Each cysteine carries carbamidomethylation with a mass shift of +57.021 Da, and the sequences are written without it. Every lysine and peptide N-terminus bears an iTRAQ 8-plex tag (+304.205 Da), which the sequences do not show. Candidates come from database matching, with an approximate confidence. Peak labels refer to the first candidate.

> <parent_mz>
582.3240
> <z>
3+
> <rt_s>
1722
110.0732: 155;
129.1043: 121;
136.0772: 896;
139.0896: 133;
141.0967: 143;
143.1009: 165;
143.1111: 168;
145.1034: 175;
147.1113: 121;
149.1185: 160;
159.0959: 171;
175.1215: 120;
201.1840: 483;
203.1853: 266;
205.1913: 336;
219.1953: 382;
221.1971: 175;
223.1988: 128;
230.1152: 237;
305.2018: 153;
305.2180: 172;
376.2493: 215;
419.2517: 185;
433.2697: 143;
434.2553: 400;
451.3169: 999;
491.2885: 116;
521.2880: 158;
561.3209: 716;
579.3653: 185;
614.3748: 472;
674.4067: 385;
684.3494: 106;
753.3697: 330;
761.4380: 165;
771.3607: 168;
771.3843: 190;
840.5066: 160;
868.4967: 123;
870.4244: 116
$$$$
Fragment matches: 451.32 = y1, 579.37 = y3, 376.25 = b1, 561.32 = b3, 674.41 = b4
ID: AANLFESEGAK, probability 0.99
Formula: C63[13C]14H125N19[15N]2O24; Calculated monoisotopic mass: 1743.9617 Da; Mass error: -6.6 ppm; Explained intensity: 25%; From protein: Glutamyl-tRNA(Gln) amidotransferase subunit A, mitochondrial (QRSL1, A0ABI7VV37); Measured neutral mass: 1743.950 Da

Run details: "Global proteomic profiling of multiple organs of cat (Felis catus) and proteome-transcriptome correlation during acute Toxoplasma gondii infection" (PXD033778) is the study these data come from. Sampled organism(s): Felis catus. Sample details: time: 7 days post-infection. Enzymatic digestion was performed using trypsin. The data come from TripleTOF 5600.